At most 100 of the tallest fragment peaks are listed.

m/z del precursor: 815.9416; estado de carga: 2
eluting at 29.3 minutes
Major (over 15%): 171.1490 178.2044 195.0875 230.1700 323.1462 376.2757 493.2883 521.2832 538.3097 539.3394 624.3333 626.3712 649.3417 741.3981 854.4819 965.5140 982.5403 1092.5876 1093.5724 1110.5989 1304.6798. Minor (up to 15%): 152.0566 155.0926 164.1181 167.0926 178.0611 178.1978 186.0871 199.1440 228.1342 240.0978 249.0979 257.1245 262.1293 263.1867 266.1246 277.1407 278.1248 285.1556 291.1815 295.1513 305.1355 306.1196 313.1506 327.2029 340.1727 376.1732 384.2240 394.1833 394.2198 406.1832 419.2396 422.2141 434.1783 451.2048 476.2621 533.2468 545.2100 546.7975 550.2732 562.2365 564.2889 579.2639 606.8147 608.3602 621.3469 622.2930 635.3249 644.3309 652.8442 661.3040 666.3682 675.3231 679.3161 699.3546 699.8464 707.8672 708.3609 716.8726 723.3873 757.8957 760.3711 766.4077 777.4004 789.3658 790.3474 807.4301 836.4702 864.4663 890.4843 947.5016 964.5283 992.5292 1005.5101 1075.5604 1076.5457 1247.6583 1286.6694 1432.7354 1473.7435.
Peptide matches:
- VVQGHQQLDSYK[+229.1629], probability 0.99
Chemical formula: C69[13C]4H116N19[15N]O22; Monoisotopic mass: 1629.8678 Da; Precursor error: +0.5 ppm; Bond coverage: 11 of 11; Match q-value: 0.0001; Protein: Ubiquitin-like modifier-activating enzyme 1 (Uba1, Q02053); Residues: 912-923
Annotated peaks: y(3) = 626.3712, y(5) = 854.4819, y(4) = 741.3981, y(6) = 982.5403, y(7) = 1110.5989, y(1) = 376.2757, a(5) = 493.2883, y(7)-NH3 = 1093.5724, y(2) = 539.3394, internal-QGH = 323.1462, y(6)-NH3 = 965.5140, cleaved tag = 230.1700, y(8)++ = 624.3333, b(6) = 649.3417, b(5) = 521.2832, y(9) = 1304.6798, internal-GH = 195.0875, y(7)-H2O = 1092.5876, a(2) = 171.1490, y(6)-H2O = 964.5283, b(7) = 777.4004, internal-HQ = 266.1246, internal-QGHQ = 451.2048, y(8) = 1247.6583, y(10)-NH3++ = 708.3609, y(7)-H2O++ = 546.7975, internal-GH-CO = 167.0926, y(10)-H2O++ = 707.8672, b(9) = 1005.5101, y(9)-NH3++ = 644.3309, internal-QQ = 257.1245, y(9)++ = 652.8442, b(2) = 199.1440, internal-VQG = 285.1556, y(11)++ = 766.4077, b(4) = 384.2240, y(4)-H2O = 723.3873, internal-VQGH = 422.2141, internal-QG = 186.0871, b(8) = 890.4843, b(3) = 327.2029, y(11)-NH3++ = 757.8957, y(5)-H2O = 836.4702, internal-HQQ = 394.1833, y(10)++ = 716.8726, a(6) = 621.3469, b(7)-NH3 = 760.3711, p-NH3++ = 807.4301, y(10) = 1432.7354, internal-VQ = 228.1342, y(9)-H2O = 1286.6694, y(3)-H2O = 608.3602

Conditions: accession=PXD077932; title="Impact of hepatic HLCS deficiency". The sample comes from Mus musculus. Digested with trypsin. Instrument: Orbitrap Fusion Lumos, HCD.